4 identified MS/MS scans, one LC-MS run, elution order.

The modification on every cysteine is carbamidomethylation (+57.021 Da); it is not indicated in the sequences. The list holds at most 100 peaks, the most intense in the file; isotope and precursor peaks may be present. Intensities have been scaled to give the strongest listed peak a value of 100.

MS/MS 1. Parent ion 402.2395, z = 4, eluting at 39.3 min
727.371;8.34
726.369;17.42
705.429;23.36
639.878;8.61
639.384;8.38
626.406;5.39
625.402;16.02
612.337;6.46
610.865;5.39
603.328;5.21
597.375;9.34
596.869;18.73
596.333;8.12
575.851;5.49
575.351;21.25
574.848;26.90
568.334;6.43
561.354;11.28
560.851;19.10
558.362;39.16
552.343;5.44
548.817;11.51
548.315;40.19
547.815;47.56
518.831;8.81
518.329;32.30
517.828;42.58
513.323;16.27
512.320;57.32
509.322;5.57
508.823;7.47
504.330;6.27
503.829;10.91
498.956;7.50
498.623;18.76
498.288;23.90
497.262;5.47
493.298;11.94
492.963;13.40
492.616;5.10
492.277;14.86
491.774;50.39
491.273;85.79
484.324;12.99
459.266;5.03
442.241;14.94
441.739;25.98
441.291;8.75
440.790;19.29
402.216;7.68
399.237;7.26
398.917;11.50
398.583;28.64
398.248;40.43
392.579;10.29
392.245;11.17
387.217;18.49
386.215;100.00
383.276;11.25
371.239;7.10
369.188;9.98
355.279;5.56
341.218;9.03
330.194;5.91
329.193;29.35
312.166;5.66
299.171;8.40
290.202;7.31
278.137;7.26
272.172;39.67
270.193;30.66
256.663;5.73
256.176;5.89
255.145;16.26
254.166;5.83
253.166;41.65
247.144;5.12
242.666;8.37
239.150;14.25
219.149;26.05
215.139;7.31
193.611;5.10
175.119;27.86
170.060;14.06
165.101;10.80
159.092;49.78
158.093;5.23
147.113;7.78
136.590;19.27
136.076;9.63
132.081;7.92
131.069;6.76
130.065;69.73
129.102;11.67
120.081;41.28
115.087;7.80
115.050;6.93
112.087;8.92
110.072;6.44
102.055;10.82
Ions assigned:
mz,ion
175.119,y1 +R
272.172,y2 +P
136.590,y2^2+
329.193,y3 +G
165.101,y3^2+
386.215,y4 +G
193.611,y4^2+
726.369,y7 +PGW
441.739,y8^2+ +R
491.273,y9^2+ +V
547.815,y10^2+ +L
612.337,y11^2+ +E
498.288,y13^3+ +RL
270.193,b2 +LR
383.276,b3 +L
512.320,b4 +E
256.663,b4^2+
625.402,b5 +L
440.790,b7^2+ +VR
517.828,b9^2+ +PG
610.865,b10^2+ +W
639.384,b11^2+ +G
158.093,y1-NH3
255.145,y2-NH3
312.166,y3-NH3
369.188,y4-NH3
278.137,y5-NH3^2+
603.328,y11-H2O^2+
253.166,b2-NH3
508.823,b9-H2O^2+
355.279,a3
484.324,a4
115.050,GG internal
256.176,VR internal
399.237,RLE internal
497.262,RPGW internal
102.055,imm. E
112.087,imm. R-NH3
159.092,imm. W
330.194,y3 13C
387.217,y4 13C
441.291,b7^2+ 13C
442.241,y8^2+ 13C
491.774,y9^2+ 13C
492.277,y9^2+ 13C2
498.623,y13^3+ 13C
498.956,y13^3+ 13C2
509.322,b9-H2O^2+ 13C
513.323,b4 13C
518.329,b9^2+ 13C
518.831,b9^2+ 13C2
548.315,y10^2+ 13C
548.817,y10^2+ 13C2
626.406,b5 13C
727.371,y7 13C
Leading candidate: LRLELVRPGWGGPR [very high]
Chemical formula: C73H120N24O17
Calculated mass: 1604.9263 Da
Precursor error: +1.6 ppm
Stretches of unproven order: P8-G9

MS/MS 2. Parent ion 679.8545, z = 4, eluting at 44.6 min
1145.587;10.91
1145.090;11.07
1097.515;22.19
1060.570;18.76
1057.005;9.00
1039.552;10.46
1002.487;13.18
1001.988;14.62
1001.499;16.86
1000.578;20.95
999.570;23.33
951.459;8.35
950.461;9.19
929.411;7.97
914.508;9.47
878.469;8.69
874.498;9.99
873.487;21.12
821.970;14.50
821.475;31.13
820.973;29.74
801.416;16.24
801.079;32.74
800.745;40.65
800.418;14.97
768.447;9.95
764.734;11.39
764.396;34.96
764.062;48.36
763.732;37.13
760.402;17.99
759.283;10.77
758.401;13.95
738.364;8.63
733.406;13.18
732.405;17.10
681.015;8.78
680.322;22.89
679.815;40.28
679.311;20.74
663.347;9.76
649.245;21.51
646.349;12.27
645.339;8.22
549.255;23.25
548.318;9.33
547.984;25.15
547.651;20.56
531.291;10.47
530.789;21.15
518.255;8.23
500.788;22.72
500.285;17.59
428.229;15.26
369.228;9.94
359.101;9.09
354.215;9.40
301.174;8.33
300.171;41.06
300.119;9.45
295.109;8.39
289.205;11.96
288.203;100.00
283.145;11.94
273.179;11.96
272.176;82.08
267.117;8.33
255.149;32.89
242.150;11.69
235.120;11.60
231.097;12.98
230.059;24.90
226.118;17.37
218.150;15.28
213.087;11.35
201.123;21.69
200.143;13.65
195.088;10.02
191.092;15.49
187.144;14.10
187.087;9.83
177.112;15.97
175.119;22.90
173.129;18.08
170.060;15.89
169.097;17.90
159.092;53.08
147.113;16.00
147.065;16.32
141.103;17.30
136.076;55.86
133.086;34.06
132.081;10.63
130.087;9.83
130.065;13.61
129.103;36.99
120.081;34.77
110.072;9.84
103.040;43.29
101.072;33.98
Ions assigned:
mz,ion
175.119,y1 +R
288.203,y2 +I
518.255,y4 +DD
646.349,y5 +K
760.402,y6 +N
873.487,y7 +L
820.973,y14^2+
547.651,y14^3+
1145.090,y20^2+
763.732,y20^3+
300.171,b2 +WL
428.229,b3 +Q
272.176,a2
300.119,PDS internal
354.215,PQK internal
649.245,PDSYAD internal
101.072,imm. Q
136.076,imm. Y
159.092,imm. W
273.179,a2 13C
289.205,y2 13C
301.174,b2 13C
547.984,y14^3+ 13C
548.318,y14^3+ 13C2
764.062,y20^3+ 13C
764.396,y20^3+ 13C2
764.734,y20^3+ 13C3
821.475,y14^2+ 13C
821.970,y14^2+ 13C2
874.498,y7 13C
1145.587,y20^2+ 13C
Leading candidate: WLQPDSYADPQKTSLILNKDDIR [very high]
Chemical formula: C121H190N32O39
Calculated mass: 2715.3868 Da
Precursor error: +0.8 ppm
Stretches of unproven order: W1-L2, P4-D9, P10-I16

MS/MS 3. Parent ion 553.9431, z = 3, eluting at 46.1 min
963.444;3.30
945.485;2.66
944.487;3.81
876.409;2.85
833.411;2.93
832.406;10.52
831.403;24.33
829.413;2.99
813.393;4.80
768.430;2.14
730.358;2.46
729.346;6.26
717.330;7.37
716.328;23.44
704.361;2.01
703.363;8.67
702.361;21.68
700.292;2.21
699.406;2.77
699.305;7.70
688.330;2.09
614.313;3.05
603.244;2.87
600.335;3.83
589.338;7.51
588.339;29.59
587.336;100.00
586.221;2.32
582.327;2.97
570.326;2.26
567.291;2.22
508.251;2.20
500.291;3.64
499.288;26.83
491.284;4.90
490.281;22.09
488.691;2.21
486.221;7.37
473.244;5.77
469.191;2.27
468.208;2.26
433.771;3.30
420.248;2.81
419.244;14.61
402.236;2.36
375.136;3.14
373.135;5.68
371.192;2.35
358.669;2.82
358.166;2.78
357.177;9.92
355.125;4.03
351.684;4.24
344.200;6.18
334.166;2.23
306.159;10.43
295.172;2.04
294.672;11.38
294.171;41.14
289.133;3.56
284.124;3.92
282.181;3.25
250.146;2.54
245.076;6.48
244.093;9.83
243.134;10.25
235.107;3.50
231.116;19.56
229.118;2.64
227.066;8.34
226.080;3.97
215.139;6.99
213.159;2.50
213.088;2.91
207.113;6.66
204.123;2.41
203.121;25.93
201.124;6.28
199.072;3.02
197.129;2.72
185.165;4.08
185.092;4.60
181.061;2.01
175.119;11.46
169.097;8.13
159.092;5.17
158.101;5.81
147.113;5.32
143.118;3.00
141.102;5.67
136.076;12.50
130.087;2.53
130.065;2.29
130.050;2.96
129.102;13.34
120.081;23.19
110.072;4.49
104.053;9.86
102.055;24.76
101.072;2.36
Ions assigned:
mz,ion
175.119,y1 +R
306.159,y2 +M
419.244,y3 +I
490.281,y4 +A
587.336,y5 +P
294.171,y5^2+
702.361,y6 +D
351.684,y6^2+
831.403,y7 +E
944.487,y8 +L
231.116,b2 +MV
344.200,b3 +I
473.244,b4 +E
716.328,b6 +NE
829.413,b7 +L
289.133,y2-NH3
813.393,y7-H2O
699.305,b6-NH3
203.121,a2
688.330,a6
141.102,PA-CO internal
169.097,PA internal
185.092,DP-CO internal
185.165,VI-CO internal
213.088,DP internal
213.159,VI internal
215.139,IE-CO internal
226.080,EN-H2O internal
227.066,ED-H2O internal
243.134,IE internal
244.093,EN internal
245.076,ED internal
282.181,PAI internal
284.124,DPA internal
355.125,ENE-H2O internal
357.177,IEN internal
373.135,ENE internal
486.221,IENE internal
102.055,imm. E
104.053,imm. M
204.123,a2 13C
294.672,y5^2+ 13C
295.172,y5^2+ 13C2
420.248,y3 13C
491.284,y4 13C
588.339,y5 13C
589.338,y5 13C2
703.363,y6 13C
704.361,y6 13C2
717.330,b6 13C
832.406,y7 13C
833.411,y7 13C2
945.485,y8 13C
Leading candidate: MVIENELEDPAIMR [very high]
Chemical formula: C70H118N18O24S2
Calculated mass: 1658.8008 Da
Precursor error: +4.0 ppm
Stretches of unproven order: M1-V2, N5-E6

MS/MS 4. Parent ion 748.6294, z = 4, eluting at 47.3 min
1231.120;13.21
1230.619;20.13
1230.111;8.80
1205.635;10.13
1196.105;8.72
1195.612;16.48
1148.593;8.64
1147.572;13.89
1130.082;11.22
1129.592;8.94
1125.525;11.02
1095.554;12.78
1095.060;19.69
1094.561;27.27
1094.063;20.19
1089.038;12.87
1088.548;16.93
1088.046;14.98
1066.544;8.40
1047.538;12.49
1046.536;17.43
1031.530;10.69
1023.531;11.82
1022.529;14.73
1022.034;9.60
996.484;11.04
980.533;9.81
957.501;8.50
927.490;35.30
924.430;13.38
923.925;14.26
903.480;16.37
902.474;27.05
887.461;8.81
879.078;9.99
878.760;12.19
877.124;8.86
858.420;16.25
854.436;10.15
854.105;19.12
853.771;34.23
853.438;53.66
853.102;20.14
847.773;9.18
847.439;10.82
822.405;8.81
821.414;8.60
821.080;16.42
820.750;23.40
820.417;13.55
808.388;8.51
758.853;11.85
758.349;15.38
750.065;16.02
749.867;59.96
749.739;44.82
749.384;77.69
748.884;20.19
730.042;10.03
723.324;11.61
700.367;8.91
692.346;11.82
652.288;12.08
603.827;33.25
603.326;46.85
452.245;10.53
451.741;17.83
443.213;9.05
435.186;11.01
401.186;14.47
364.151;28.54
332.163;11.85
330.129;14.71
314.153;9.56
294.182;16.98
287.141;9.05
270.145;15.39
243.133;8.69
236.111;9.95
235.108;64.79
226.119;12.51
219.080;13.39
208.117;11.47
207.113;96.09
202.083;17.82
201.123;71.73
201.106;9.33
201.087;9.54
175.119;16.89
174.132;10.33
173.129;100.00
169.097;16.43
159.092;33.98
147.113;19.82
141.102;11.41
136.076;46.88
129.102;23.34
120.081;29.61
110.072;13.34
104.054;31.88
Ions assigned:
mz,ion
175.119,y1 +R
692.346,y5
902.474,y7 +PI
451.741,y7^2+
1046.536,y9 +GS
1147.572,y10 +T
1022.034,y19^2+
1094.063,y21^2+ +GS
1129.592,y22^2+ +A
1230.111,y24^2+ +SN
820.417,y24^3+
201.123,b2 +SL
332.163,b3 +M
314.153,b3-H2O
401.186,b4-H2O
173.129,a2
202.083,GSG internal
104.054,imm. M
110.072,imm. H
174.132,a2 13C
452.245,y7^2+ 13C
820.750,y24^3+ 13C
821.080,y24^3+ 13C2
821.414,y24^3+ 13C3
903.480,y7 13C
1022.529,y19^2+ 13C
1047.538,y9 13C
1094.561,y21^2+ 13C
1095.060,y21^2+ 13C2
1095.554,y21^2+ 13C3
1230.619,y24^2+ 13C
1231.120,y24^2+ 13C2
Leading candidate: SLMSISNAGSGLLSHSSTLTGSPIMEEKR as its M+1 isotope [high]
Chemical formula: C124H212N36O45S2
Calculated mass: 2989.4849 Da
Stretches of unproven order: S1-L2, S4-I5, S6-N7, G9-S10, G11-L19, G21-S22, P23-I24, M25-K28

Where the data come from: Species: Homo sapiens. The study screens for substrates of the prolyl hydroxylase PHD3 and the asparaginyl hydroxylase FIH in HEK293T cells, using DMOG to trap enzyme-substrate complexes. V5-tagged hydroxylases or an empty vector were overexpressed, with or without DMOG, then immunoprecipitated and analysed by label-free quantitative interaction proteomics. Recorded for this sample: strain: HEK293T; medium: DMEM with 10% fetal calf serum and 2 mM glutamine; method: Q Exactive, HCD, label-free. The protease used was trypsin. Fragmentation method: HCD.